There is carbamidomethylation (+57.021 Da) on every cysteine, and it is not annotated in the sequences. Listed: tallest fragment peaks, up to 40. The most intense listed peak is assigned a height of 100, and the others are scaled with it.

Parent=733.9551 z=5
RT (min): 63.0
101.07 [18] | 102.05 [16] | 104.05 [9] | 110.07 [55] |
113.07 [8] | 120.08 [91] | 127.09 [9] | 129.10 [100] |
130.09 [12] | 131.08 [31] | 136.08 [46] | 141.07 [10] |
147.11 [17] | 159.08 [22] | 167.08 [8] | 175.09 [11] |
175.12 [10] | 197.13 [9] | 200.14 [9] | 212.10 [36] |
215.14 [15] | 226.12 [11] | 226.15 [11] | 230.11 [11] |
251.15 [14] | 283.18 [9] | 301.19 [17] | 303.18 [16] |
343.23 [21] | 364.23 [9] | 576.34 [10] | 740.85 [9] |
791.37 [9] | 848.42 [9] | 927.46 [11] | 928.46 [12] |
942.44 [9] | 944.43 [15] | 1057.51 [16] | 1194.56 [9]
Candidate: ASAMSSQLHSLTHFSDISALTGGTAHLDEDQNPVK (90%)
Modified residues: none | Formula: C155H245N45O56S | Monoisotopic mass: 3664.7428 Da | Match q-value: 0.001 | Source protein: Neuroguidin (Ngdn, Q9DB96) | Species: Mus musculus | Residues the ladder does not order: A1-S2, M4-L20, G22-A25, D28-N32, P33-V34
Peak labels:
101.07  imm. Q
102.05  imm. E
104.05  imm. M
110.07  imm. H
120.08  imm. F
129.10  y(1)-H2O
130.09  y(1)-NH3
131.08  a(2)
141.07  b(2)-H2O
147.11  y(1)
159.08  b(2)
197.13  int. PV
212.10  b(3)-H2O
215.14  int. LT
230.11  b(3)
251.15  int. LH
343.23  y(3)
740.85  y(14)(2+)
791.37  y(15)(2+)
942.44  b(18)-NH3(2+)
944.43  y(8)
1057.51  y(9)
1194.56  y(10)

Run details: Sample origin: Mus musculus. Sample conditions: strain: Fh1-/- clone 1 cell line; material: cells; genotype: Fh1 knockout; time: 48 hours culture; extract: RIME immunoprecipitation, on-bead tryptic digest. Digestion protease: trypsin. Spectra from Q Exactive HF, fragmentation method HCD.